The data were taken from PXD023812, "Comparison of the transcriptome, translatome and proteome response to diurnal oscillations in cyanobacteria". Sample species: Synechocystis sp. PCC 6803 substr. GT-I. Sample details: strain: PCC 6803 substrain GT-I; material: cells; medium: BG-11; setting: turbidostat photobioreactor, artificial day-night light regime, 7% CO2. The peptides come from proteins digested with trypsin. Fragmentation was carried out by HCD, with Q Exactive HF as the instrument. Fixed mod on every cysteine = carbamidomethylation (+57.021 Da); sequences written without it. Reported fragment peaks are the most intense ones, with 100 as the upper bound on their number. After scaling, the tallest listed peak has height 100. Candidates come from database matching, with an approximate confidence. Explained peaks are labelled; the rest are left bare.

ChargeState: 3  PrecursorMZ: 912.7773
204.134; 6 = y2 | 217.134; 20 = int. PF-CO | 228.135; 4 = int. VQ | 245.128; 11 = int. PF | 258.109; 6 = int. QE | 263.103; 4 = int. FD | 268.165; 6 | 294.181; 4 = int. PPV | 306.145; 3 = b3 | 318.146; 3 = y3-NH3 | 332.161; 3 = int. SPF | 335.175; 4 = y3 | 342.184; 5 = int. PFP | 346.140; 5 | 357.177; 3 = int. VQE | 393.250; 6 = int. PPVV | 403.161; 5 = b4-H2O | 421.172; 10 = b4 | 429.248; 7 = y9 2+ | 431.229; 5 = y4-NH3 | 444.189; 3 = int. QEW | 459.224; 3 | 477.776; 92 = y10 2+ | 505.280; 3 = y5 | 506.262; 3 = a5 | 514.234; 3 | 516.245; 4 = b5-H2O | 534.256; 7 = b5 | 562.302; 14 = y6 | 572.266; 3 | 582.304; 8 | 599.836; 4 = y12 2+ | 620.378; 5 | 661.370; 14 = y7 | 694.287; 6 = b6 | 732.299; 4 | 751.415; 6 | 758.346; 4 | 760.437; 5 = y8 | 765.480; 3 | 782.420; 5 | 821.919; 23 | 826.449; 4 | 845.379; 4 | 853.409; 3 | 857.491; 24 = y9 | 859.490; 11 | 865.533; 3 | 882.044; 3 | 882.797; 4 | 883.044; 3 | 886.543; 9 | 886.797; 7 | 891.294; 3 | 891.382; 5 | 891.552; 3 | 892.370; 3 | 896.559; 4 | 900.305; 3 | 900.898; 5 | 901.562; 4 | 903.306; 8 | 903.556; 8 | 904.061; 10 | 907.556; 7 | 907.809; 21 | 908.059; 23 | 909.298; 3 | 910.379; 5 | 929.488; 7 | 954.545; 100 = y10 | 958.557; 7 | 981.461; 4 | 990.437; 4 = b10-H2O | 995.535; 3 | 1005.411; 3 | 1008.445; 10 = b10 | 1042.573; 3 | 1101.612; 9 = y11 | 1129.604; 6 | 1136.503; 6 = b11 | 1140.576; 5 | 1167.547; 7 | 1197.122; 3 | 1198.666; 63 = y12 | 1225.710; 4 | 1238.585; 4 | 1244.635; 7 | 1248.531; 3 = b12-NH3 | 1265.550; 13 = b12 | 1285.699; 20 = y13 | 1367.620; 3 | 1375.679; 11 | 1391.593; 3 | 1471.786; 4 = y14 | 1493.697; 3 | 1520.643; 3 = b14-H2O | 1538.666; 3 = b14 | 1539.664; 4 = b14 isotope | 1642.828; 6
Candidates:
- SAFDLCSGAVQEWSPFPPVVGGLMGK, probability 99%
PTMs: only the fixed ones | Molecular formula: C124H186N30O36S2 | Monoisotopic mass: 2735.3087 Da | Mass error: +0.5 ppm | Bonds covered: 18 of 25 | From protein: Ferredoxin component (slr1205, P73355) | Position in protein: 114-139 | Order not shown by the fragments: S1-F3, S7-V10, G22-L23, G25-K26